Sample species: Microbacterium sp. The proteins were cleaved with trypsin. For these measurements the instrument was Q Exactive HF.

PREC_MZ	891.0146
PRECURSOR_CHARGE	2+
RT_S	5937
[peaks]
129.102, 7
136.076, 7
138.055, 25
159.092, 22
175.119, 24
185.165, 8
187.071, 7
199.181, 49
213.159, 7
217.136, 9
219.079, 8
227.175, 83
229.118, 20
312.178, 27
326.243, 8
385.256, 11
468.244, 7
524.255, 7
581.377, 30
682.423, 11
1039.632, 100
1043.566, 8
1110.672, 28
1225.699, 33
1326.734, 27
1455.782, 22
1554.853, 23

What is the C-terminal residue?
Arginine, written R.

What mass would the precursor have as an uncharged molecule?
Subtract 1.00728 from the m/z and multiply the result by 2: 1780.015 Da.

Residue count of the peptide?
A total of 16 residues.

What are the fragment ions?
y1	175.12
y3	385.26
y5	581.38
y6	682.42
y9	1039.63
y10	1110.67
y11	1225.70
y12	1326.73
y13	1455.78
y14	1554.85
b2	227.18
b3	326.24
a2	199.18
internal LV-CO	185.17
internal DA	187.07
internal LV	213.16
internal VE	229.12

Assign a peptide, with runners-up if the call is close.
ILVETDAPFLTPVPLR
Match probability: 99%

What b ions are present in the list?
b2 and b3.

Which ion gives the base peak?
The peak at m/z 1039.632 is y9: the last 9 residues (PFLTPVPLR), charge 1+.

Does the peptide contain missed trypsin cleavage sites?
None were missed.

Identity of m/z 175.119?
The peak at m/z 175.119 comes from y1, that is, the last residue (R), charge 1+.